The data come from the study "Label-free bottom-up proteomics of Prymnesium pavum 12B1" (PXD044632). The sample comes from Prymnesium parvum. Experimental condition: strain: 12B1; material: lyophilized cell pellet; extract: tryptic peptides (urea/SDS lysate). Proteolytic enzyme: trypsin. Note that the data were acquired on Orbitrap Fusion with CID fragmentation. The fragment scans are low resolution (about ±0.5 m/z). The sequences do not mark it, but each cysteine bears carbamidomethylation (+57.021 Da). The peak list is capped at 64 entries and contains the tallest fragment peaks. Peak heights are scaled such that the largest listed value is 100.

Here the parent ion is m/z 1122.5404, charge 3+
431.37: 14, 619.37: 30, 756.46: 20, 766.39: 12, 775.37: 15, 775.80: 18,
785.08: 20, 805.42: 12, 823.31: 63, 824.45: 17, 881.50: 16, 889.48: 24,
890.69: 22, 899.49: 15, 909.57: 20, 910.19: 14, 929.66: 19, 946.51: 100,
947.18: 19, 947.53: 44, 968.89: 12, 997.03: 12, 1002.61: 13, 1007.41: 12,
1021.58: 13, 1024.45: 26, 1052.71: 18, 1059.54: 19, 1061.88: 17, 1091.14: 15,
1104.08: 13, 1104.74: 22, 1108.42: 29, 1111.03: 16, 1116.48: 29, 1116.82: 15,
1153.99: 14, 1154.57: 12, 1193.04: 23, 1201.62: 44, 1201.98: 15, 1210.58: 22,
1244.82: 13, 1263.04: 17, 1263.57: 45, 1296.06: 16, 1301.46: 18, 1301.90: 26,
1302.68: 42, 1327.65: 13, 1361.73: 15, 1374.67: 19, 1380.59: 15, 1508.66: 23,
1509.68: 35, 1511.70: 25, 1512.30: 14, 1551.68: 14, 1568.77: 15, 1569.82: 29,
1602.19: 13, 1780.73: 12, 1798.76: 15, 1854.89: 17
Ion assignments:
431.37: y5
775.37: y9
889.48: y10 +N
946.51: y11 +G
1059.54: y12 +I
1244.82: y14 +QG
1301.90: y15 +G
1511.70: y17 +PL
756.46: y17^2
1568.77: y18 +G
785.08: y18^2
929.66: y21^2 +STT
766.39: b7
823.31: b8 +G
1508.66: b14
899.49: b17^2 +STT
1854.89: b18 +G
1061.88: b21^2 +PLG
1153.99: b23^2 +QG
1210.58: b24^2 +I
1296.06: b26^2 +GN
805.42: b8-H2O
1361.73: b13-H2O
1052.71: b21-H2O^2
1201.62: b24-H2O^2
619.37: y7 or b6
824.45: b8 M+1
What it could be:
#1 TPGHPEFGWTP[Oxidation]GVESTTGPLGQGIGNGVGMAAAAK (prob. 0.20)
#2 TP[Oxidation]GHPEFGWTPGVESTTGPLGQGIGNGVGMAAAAK (prob. 0.10)
#3 TPGHPEFGW[Oxidation]TPGVESTTGPLGQGIGNGVGMAAAAK (prob. 0.10)
Measured neutral mass: 3364.599 Da